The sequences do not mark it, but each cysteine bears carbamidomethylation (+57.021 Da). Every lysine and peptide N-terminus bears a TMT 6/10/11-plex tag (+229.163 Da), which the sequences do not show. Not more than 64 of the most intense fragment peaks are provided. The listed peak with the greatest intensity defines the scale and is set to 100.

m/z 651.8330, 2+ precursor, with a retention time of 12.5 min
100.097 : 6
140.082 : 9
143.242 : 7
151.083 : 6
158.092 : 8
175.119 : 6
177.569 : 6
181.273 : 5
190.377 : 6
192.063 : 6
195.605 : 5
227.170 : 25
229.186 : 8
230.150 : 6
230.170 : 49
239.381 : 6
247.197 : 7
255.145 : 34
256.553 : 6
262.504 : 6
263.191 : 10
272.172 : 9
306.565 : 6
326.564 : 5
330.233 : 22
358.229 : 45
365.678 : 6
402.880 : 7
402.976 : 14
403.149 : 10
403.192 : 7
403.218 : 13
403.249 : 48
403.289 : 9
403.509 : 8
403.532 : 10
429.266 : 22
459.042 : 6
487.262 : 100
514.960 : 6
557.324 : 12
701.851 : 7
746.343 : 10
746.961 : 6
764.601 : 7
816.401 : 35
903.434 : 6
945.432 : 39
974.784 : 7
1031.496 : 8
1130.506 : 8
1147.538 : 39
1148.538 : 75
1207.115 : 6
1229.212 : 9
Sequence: QAQGSDSQPR, high
Modifications: only the fixed ones
Elemental formula: C49[13C]4H88N17[15N]O20
Matched intensity: 48%
From protein: Sphingomyelin phosphodiesterase 4 (Smpd4, A0A8I6B4V4)
Taxon: Rattus norvegicus
Order not fixed by the main ion series: G4-D6
Interpreted peaks:
ion	m/z
y4	487.26
intact tag	230.17
b1	358.23
y9	945.43
b6	816.40
y2-17	255.15
b2	429.27
a1	330.23
b3	557.32
y7	746.34
y2	272.17
b8	1031.50
y1-17	158.09
b7	903.43
y1	175.12

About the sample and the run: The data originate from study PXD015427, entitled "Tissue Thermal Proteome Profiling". Sample species: Rattus norvegicus. Thermal proteome profiling is applied to tissues from animals dosed with the histone deacetylase inhibitor panobinostat, and to whole blood, to map proteome-wide thermal stability and organ-specific target and off-target engagement. Samples heated across a temperature range are multiplexed with TMT10 labels, so each run holds several temperature points. Proteolytic enzyme: trypsin. Spectra were recorded on Q Exactive using HCD fragmentation.